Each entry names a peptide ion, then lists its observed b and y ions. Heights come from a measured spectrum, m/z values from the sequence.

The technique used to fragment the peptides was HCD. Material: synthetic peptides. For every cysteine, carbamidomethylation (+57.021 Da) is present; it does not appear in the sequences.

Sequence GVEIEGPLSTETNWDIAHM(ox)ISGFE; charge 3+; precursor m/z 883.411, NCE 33
148.060 866 y1
157.097 773 b2
286.140 999 b3
295.129 445 y2
352.150 80 y3
399.224 180 b4
439.182 118 y4
454.203 40 y8^2
528.266 117 b5
585.288 97 b6
795.425 58 b8
836.361 112 y7
907.398 72 y8
1020.482 79 y9
1135.509 102 y10
1321.588 53 y11
1435.631 35 y12

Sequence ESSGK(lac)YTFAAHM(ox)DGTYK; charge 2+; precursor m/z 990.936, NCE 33
147.113 353 y1
310.176 435 y2
411.224 118 y3
468.245 672 y4
561.251 229 b5
583.272 326 y5
710.814 163 y12^2
730.308 401 y6
867.367 538 y7
938.404 593 y8
1009.441 517 y9
1156.509 548 y10
1257.557 999 y11
1420.620 715 y12

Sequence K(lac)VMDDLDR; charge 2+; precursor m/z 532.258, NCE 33
175.119 304 y1
290.146 14 y2
300.192 126 b2
403.230 152 y3
431.232 35 b3
518.257 173 y4
546.259 12 b4
633.284 171 y5
764.324 999 y6
863.393 260 y7

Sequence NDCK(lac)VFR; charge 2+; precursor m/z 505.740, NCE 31
175.119 730 y1
230.077 397 b2
311.190 16 y4^2
322.187 999 y2
421.256 979 y3
590.224 3 b4
621.372 793 y4

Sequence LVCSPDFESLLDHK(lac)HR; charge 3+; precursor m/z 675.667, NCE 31
175.119 904 y1
213.160 648 b2
312.178 299 y2
325.180 194 y4^2
495.778 29 y7^2
512.294 191 y3
539.294 225 y8^2
603.815 28 y9^2
649.353 287 y4
677.349 181 y10^2
734.863 160 y11^2
764.380 359 y5
783.389 999 y12^2
826.905 387 y13^2
877.464 158 y6
990.548 131 y7
1077.580 211 y8
1206.623 169 y9
1353.691 40 y10
1565.771 49 y12

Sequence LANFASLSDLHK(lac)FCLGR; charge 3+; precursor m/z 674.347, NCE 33
175.119 349 y1
185.128 999 b2
232.140 350 y2
299.171 832 b3
345.224 215 y3
446.240 206 b4
604.309 49 b6
717.393 56 b7
752.882 105 y12^2
895.451 95 b15^2
919.452 404 b9

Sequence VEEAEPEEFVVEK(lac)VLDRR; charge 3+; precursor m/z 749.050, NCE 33
166.114 18 y2^2
175.119 73 y1
229.118 318 b2
331.220 229 y2
358.161 102 b3
429.198 35 b4
429.761 5 y6^2
446.247 7 y3
494.283 6 y7^2
543.817 15 y8^2
558.241 10 b5
593.351 26 y9^2
658.399 5 y5
666.885 63 y10^2
731.407 89 y11^2
795.928 44 y12^2
844.454 999 y13^2
858.516 26 y6
908.976 165 y14^2
913.379 6 b8
944.494 324 y15^2
987.558 8 y7
1009.015 440 y16^2
1073.537 120 y17^2
1086.627 9 y8
1185.695 8 y9
1332.763 5 y10
1686.811 6 b14

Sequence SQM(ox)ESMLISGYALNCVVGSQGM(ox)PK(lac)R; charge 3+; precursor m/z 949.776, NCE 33
175.119 875 y1
216.098 463 b2
363.133 137 b3
472.288 999 y3
579.208 163 b5
676.345 270 y5
804.403 153 y6
823.332 170 b7
948.457 615 y8
1047.525 318 y9
1420.667 207 y12

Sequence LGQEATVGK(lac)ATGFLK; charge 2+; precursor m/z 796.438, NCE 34
147.113 189 y1
171.113 133 b2
260.197 114 y2
299.171 272 b3
407.265 88 y3
428.214 125 b4
464.287 189 y4
499.251 60 b5
565.334 283 y5
636.372 277 y6
836.488 129 y7
893.509 999 y8
992.578 418 y9
1093.625 526 y10
1164.662 424 y11
1293.705 255 y12

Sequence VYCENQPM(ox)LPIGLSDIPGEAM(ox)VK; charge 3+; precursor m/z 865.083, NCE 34
147.113 311 y1
263.139 87 b2
297.152 60 y5^2
374.189 96 y7^2
393.217 66 y3
464.254 215 y4
650.318 108 y6
747.371 999 y7
860.455 87 y8
975.482 84 y9
1062.514 174 y10
1232.619 154 y12

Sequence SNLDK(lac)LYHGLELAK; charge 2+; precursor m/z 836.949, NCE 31
147.113 660 y1
202.082 999 b2
218.150 493 y2
315.166 136 b3
331.234 147 y3
430.193 379 b4
460.277 94 y4
522.261 8 b8^2
550.772 95 b9^2
573.361 118 y5
622.356 239 y10^2
630.309 258 b5
630.382 448 y6
671.836 19 b11^2
679.869 225 y11^2
728.378 27 b12^2
736.411 205 y12^2
743.393 137 b6
767.441 507 y7
906.457 32 b7
930.504 478 y8
1043.516 77 b8
1043.588 321 y9
1100.537 145 b9
1213.621 145 b10
1243.704 75 y10
1358.731 324 y11
1526.785 24 b13

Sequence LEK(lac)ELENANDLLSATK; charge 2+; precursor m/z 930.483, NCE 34
147.113 379 y1
243.134 299 b2
248.160 250 y2
319.198 212 y3
406.230 628 y4
443.250 999 b3
519.314 362 y5
572.293 363 b4
632.398 200 y6
747.425 116 y7
861.468 298 y8
932.505 307 y9
1046.548 541 y10
1175.590 562 y11
1288.674 673 y12
1417.717 386 y13
1617.833 113 y14